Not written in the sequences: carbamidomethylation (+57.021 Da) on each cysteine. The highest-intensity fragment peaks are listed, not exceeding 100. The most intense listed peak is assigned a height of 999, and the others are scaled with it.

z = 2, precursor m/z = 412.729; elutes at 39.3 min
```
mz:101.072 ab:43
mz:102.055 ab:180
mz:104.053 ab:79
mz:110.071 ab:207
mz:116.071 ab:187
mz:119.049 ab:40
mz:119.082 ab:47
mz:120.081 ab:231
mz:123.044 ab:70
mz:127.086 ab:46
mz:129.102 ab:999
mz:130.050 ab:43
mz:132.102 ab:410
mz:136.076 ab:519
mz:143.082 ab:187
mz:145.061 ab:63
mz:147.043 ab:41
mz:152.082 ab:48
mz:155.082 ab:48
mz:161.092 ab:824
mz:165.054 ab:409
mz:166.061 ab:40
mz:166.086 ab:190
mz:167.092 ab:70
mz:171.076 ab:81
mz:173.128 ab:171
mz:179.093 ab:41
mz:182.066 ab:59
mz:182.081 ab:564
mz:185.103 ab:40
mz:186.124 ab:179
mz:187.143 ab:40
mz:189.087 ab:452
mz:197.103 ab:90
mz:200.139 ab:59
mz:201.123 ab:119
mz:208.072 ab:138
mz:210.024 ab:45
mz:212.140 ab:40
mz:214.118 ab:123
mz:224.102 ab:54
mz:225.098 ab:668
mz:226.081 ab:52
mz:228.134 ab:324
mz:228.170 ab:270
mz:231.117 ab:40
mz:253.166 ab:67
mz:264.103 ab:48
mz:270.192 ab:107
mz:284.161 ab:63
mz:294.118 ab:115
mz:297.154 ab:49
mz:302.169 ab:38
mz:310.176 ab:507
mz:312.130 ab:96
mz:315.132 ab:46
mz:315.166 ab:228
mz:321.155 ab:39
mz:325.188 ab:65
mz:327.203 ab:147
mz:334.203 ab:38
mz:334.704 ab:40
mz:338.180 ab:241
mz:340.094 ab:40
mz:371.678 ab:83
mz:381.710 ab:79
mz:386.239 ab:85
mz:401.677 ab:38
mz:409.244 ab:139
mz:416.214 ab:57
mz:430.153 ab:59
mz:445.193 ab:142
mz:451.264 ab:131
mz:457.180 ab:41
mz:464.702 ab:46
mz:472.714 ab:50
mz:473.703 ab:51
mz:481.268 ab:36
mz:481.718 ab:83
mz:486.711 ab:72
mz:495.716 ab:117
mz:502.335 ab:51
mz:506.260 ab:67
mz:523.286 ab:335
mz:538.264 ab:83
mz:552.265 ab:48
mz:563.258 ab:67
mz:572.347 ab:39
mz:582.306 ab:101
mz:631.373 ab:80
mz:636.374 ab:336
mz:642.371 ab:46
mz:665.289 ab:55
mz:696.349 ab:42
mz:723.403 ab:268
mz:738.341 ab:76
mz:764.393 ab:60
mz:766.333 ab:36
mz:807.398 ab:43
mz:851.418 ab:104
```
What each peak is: {"182.08": "y1 +Y", "310.18": "y2 +K", "409.24": "y3 +V", "523.29": "y4 +N", "636.37": "y5 +L", "723.40": "y6 +S", "189.09": "b2 +TS", "302.17": "b3 +L", "416.21": "b4 +N", "506.26": "y4-17", "171.08": "b2-18", "284.16": "b3-18", "161.09": "a2", "297.15": "int. SLN-18", "315.17": "int. SLN", "327.20": "int. LNV", "136.08": "imm. Y"}
Suggested sequence: TSLNVKY
How sure: 0.99
Lower-ranked matches: none
Mods: none
Molecular formula: C37H61N9O12
Monoisotopic mass: 823.4440 Da
Bonds covered: 6 of 6
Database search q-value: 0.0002
Measured neutral mass: 823.443 Da
Order taken from the database: none

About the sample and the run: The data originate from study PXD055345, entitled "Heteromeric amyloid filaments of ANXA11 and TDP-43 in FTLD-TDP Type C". Species of origin: Homo sapiens. Recorded for this sample: material: prefrontal cortex, sarkosyl-insoluble filament extract; clinical group: FTLD-TDP type C; extract: sarkosyl-insoluble, chymotrypsin digest; fraction: 1. The sample was digested using chymotrypsin. Spectra were recorded on Q Exactive Plus using HCD fragmentation.